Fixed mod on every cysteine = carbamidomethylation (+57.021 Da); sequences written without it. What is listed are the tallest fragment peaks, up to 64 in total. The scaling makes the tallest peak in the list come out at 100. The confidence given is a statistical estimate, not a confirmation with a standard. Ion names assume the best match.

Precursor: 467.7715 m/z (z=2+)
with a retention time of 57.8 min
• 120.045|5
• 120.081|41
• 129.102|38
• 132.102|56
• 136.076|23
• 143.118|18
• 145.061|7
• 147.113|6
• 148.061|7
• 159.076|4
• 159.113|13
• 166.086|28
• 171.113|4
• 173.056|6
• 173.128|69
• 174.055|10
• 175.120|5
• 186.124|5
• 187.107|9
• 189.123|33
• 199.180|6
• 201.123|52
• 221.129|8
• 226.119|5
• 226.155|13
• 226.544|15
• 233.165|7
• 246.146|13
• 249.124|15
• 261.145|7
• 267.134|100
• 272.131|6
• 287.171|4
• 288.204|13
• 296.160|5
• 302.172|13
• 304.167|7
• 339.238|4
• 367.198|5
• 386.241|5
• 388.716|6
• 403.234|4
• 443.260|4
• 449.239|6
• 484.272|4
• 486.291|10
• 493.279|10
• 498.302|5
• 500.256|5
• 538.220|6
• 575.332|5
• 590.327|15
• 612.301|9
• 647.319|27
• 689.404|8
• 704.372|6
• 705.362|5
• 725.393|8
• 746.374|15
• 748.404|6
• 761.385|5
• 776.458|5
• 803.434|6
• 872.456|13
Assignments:
y1 +L	132.10
y2 +G	189.12
y3 +G	246.15
y8	776.46
b2 +TG	159.08
b3 +K	287.17
b4 +V	386.24
b5 +G	443.26
b6 +F	590.33
b7 +V	689.40
b9 +GG	803.43
y2-H2O	171.11
int VGF	304.17
int VGFV	403.23
immonium F	120.08
Best candidate: TGKVGFVGGL - almost certain, 99%
Chemical formula: C43H71N11O12
Theoretical neutral mass: 933.5284 Da
Error: +0.1 ppm
Matched intensity: 24%
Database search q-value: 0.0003
From protein: BMP family ABC transporter substrate-binding protein (CBS1_08005, A0ABX5QT34)
Protein's organism: Fervidobacterium changbaicum
Neutral mass: 933.528 Da
Cleavage: one end was not made by the enzyme

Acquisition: The sample was prepared from Fervidobacterium changbaicum. Sample details: strain: CBS-1; genome: CP026721. Proteolysis was carried out with trypsin. Analysis was carried out on Orbitrap Exploris 480.